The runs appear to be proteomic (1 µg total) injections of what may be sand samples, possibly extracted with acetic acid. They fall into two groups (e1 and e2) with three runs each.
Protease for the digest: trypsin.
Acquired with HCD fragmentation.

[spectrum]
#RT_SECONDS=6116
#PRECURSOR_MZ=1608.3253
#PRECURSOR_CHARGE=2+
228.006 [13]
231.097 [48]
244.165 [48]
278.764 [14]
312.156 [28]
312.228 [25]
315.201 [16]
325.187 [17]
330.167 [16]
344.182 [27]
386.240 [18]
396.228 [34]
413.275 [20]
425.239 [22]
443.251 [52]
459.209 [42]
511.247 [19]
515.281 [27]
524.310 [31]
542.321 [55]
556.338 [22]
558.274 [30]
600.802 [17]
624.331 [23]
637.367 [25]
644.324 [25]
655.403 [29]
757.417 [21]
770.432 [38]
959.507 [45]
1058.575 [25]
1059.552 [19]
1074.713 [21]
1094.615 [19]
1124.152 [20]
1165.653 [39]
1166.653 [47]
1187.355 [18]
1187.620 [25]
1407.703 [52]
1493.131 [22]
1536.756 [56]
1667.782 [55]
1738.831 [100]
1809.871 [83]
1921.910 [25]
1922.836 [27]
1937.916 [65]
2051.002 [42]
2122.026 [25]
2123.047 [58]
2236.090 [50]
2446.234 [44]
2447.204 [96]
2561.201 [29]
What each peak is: 231.097 = int TE; 244.165 = y2; 312.156 = int VTE-H2O; 312.228 = b3; 315.201 = y3; 325.187 = int PIN; 330.167 = int VTE; 344.182 = int TEI; 386.240 = y4; 396.228 = int PINA; 413.275 = b4; 443.251 = int IVTE; 459.209 = int TEID; 515.281 = y5; 524.310 = b5-H2O; 542.321 = b5; 637.367 = int PINALQ; 644.324 = y6; 655.403 = b6; 757.417 = y7; 770.432 = b7; 959.507 = y9; 1058.575 = y10; 1094.615 = b10; 1165.653 = b11; 1166.653 = b11 isotope; 1187.620 = y11; 1407.703 = y13; 1536.756 = y14; 1667.782 = y15; 1738.831 = y16; 1809.871 = y17; 1937.916 = y18; 2051.002 = y19; 2122.026 = y20; 2123.047 = y20 isotope; 2236.090 = y21; 2446.234 = y23; 2561.201 = y24
Peptide: VIVTEIDPINALQAAMEGYEVTTLEEAAPK - 99%
Molecular formula: C142H231N33O49S
Explained intensity: 79%
Cleavages seen: 23 of 29
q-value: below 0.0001
Observed mass: 3214.636 Da